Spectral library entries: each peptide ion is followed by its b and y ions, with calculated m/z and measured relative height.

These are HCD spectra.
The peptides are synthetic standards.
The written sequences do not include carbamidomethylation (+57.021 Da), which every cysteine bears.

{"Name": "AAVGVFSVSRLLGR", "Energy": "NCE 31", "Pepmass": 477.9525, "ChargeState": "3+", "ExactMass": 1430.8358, "mass": [143.081,175.119,232.140,242.150,299.171,307.708,345.224,351.224,398.240,400.759,444.275,458.309,517.809,567.343,595.854,645.388,680.907,701.442,800.510,887.542,1034.611], "ab": [90,15,7,20,27,2,5,4,6,10,62,9,296,130,999,455,60,2,1,2,4], "ion": ["b2","y1","y2","b3","b4","y5^2","y3","y6^2","b5","y7^2","y8^2","y4","y9^2","y10^2","y11^2","y12^2","y13^2","y6","y7","y8","y9"]}

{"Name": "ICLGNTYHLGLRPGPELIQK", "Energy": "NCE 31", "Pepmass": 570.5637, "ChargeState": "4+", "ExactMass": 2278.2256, "mass": [147.113,274.122,275.171,364.221,387.206,388.255,441.258,444.228,480.224,486.624,501.340,519.309,540.979,574.661,575.851,593.638,604.362,612.676,631.333,631.683,659.318,660.904,669.378,711.714,722.721,727.435,729.433,810.965,861.489,881.509,889.954,918.510,946.496,947.021,959.440,1003.038,1003.563,1037.610,1150.694,1207.716,1320.800,1457.859], "ab": [223,744,160,4,39,46,19,5,22,92,44,27,35,57,15,35,276,120,28,687,22,298,999,51,516,11,362,240,126,84,98,91,95,465,18,18,33,6,6,26,17,6], "ion": ["y1","b2","y2","y6^2","b3","y3","y8^2","b4","b8^2","y13^3","y4","y9^2","y14^3","y15^3","y10^2","b16^3","y11^2","y16^3","b17^3","y17^3","b6","y12^2","y18^3","b19^3","y19^3","y6","y13^2","y14^2","y15^2","y8","b16^2","y16^2","b17^2","y17^2","b8","b18^2","y18^2","y9","y10","y11","y12","y13"]}

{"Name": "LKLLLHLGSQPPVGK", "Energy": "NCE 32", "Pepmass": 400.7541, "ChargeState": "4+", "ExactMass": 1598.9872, "mass": [147.113,200.631,204.134,242.186,249.158,303.203,313.187,325.883,355.270,359.752,400.255,416.294,444.805,468.354,488.321,497.308,510.285,552.350,581.438,625.367,718.497,769.420,831.581,888.603,975.635], "ab": [111,38,622,176,280,316,65,12,90,47,999,21,43,39,213,345,18,65,18,6,65,11,20,13,19], "ion": ["y1","y4^2","y2","b2","y5^2","y3","y6^2","b9^3","b3","b6^2","y4","b7^2","b8^2","b4","b9^2","y5","y10^2","b10^2","b5","y6","b6","y8","b7","b8","b9"]}

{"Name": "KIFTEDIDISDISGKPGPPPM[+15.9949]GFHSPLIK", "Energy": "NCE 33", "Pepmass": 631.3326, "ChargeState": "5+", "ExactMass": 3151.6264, "mass": [147.113,187.144,242.186,260.197,347.716,349.188,389.255,421.250,446.241,470.334,481.745,490.302,497.599,538.287,540.297,557.366,559.304,571.805,581.803,587.309,588.315,619.345,620.331,626.010,664.352,668.858,693.363,694.425,697.368,731.057,734.372,739.375,745.895,752.380,809.942,838.453,847.456,881.969,898.515,938.511,962.483,1039.541,1075.567,1142.603,1239.655,1277.626,1490.782], "ab": [416,43,147,175,42,104,192,21,39,203,74,63,125,40,72,137,89,81,74,61,341,183,283,290,214,426,370,97,131,43,883,60,920,230,59,177,234,456,87,115,999,90,89,133,86,54,51], "ion": ["y1","y3^2","b2","y2","y6^2","y9^3","b3","y7^2","y12^3","y4","b8^2","b4","y14^3","b9^2","y15^3","y5","y16^3","y10^2","b10^2","b16^3","y17^3","b5","y11^2","y18^3","y19^3","y12^2","y20^3","y6","y13^2","y21^3","b6","b13^2","y14^2","b21^3","y15^2","y16^2","b7","y17^2","y8","y18^2","b8","y20^2","b9","y10","y11","b11","y14"]}

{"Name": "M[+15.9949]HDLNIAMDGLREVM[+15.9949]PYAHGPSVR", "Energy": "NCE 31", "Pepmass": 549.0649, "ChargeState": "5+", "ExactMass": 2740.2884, "mass": [175.119,285.102,314.131,326.680,362.198,370.673,400.129,406.192,458.272,492.257,513.213,515.294,543.284,562.291,565.774,600.633,627.255,644.314,652.353,667.993,723.390,740.340,794.366,811.377,886.453,983.506], "ab": [96,67,95,240,45,78,84,33,122,210,118,360,50,367,32,537,807,999,263,557,187,327,75,103,57,111], "ion": ["y1","b2","b5^2","y6^2","y7^2","b6^2","b3","b7^2","y4","y9^2","b4","y5","y14^3","y15^3","y10^2","y16^3","b5","y17^3","y6","y18^3","y7","b6","b21^3","b7","y8","y9"]}